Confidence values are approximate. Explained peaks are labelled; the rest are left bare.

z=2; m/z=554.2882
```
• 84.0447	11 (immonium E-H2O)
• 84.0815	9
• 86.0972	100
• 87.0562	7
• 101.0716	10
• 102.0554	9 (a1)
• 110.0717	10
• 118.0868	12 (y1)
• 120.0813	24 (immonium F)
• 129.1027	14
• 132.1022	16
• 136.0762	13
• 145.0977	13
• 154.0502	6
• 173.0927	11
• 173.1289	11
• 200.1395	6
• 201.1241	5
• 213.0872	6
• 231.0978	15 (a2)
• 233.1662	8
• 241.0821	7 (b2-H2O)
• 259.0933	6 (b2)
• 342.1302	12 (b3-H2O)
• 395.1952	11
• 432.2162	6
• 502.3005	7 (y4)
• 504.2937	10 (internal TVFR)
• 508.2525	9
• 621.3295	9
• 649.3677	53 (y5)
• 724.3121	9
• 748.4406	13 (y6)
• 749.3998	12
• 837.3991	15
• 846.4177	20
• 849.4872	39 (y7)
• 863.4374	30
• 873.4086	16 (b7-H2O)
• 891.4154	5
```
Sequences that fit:
  EETVFREVV, probability 0.99
Elemental formula: C49H78N12O17
Theoretical neutral mass: 1106.5608 Da
Protein match: Cytosolic endo-beta-N-acetylglucosaminidase (ENGASE, Q8NFI3)
Protein's organism: Homo sapiens
Observed mass: 1106.562 Da

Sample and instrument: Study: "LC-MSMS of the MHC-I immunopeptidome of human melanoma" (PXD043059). Sample origin: Homo sapiens. Sample details: extract: MHC class I immunoprecipitated peptides. There was no protease digestion in this experiment. Instrument for these spectra: orbitrap.